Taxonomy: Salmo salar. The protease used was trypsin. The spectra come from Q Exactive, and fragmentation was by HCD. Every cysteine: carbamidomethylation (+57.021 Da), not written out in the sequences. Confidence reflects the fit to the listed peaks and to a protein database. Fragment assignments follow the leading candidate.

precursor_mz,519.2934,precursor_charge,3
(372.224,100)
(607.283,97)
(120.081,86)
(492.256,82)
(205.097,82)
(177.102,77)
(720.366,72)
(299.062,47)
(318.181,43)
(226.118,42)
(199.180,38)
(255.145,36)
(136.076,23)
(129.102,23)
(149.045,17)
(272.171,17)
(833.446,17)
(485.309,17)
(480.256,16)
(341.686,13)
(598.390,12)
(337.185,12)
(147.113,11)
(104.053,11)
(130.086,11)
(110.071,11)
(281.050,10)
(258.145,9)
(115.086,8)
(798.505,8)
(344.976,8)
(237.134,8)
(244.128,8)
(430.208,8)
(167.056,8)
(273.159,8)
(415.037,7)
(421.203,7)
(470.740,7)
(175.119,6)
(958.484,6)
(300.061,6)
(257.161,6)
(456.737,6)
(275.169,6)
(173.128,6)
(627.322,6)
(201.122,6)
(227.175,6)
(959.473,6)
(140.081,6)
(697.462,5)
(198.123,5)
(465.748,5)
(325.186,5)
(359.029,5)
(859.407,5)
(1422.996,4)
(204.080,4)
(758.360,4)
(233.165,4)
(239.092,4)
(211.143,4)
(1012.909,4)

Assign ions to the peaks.
ion	m/z
y1 +K	147.11
y2 +Q	275.17
y3 +P	372.22
y4 +L	485.31
y5 +L	598.39
y6 +V	697.46
y7 +T	798.51
b2 +DK	244.13
b4 +VH	480.26
b5 +F	627.32
b6 +M	758.36
b7 +T	859.41
b7 2+	430.21
b8 +V	958.48
y1-H2O	129.10
y1-NH3	130.09
y2-H2O	257.16
y2-NH3	258.15
b2-H2O	226.12
b3-H2O	325.19
b7-H2O 2+	421.20
b8-H2O 2+	470.74
Imm-M	104.05
Imm-H	110.07
Imm-F	120.08

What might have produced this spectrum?
DKVHFMTVLLPQK - 99%

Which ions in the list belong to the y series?
y1, y2, y3, y4, y5, y6 and y7.

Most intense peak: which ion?
m/z 372.224 is y3: the last 3 residues (PQK), charge 1+.

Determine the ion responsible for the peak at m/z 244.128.
Peak at m/z 244.128, assigned b2: the first 2 residues (DK), charge 1+.

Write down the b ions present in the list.
b2, b4, b5, b6, b7 and b8.